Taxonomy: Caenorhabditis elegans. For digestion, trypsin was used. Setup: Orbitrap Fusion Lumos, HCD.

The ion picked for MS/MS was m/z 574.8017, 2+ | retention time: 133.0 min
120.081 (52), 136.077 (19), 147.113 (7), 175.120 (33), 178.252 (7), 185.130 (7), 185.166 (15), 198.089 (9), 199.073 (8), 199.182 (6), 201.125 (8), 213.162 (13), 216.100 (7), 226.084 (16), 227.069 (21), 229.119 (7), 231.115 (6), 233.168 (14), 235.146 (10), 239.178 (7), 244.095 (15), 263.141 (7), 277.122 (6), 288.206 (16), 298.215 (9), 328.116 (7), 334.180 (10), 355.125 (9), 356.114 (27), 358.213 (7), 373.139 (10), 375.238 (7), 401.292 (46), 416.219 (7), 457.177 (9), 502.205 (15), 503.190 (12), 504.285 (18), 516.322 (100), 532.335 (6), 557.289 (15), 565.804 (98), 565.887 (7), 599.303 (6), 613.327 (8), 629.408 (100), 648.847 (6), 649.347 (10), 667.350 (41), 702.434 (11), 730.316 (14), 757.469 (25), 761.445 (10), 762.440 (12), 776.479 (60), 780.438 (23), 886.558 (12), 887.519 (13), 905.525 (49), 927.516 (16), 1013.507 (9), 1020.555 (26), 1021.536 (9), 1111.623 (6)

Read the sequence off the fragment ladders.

Precursor: m/z 574.8017; charge: 2+; neutral mass: 1147.589 Da.

y series (read from the C-terminus; start 19.018, water plus a proton):
y1 175.120: +156.102 = R
y2 288.206: +113.086 = L/I
y3 401.292: +113.086 = L/I
y4 516.322: +115.030 = D
y5 629.408: +113.086 = L/I
y6 776.479: +147.071 = F
y7 905.525: +129.046 = E
y8 1020.555: +115.030 = D
Delta (MH+ - last y): 128.04 = Q

b ions, from the N-terminus, starting at a proton (1.007):
b2 244.095: +243.088 = a gap (could be D + Q, or E + N, or G + W, in either order)
b3 373.139: +129.044 = E

The assignment is QDEFIDLLR, and calculation gives its mass as 1147.587 Da. Caveat: nothing in these steps tells L from I.

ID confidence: 0.99
Fragment assignments:
- imm F, 120.081
- y1, 175.120
- int ID-CO, 201.125
- a2, 216.100
- b2-H2O, 226.084
- b2-NH3, 227.069
- int ID, 229.119
- b2, 244.095
- int EF, 277.122
- y2, 288.206
- b3-H2O, 355.125
- b3-NH3, 356.114
- b3, 373.139
- y3, 401.292
- b4-H2O, 502.205
- b4-NH3, 503.190
- y4, 516.322
- parent-H2O++, 565.804
- y5, 629.408
- b6-H2O, 730.316
- y6, 776.479
- y7-H2O, 887.519
- y7, 905.525
- y8, 1020.555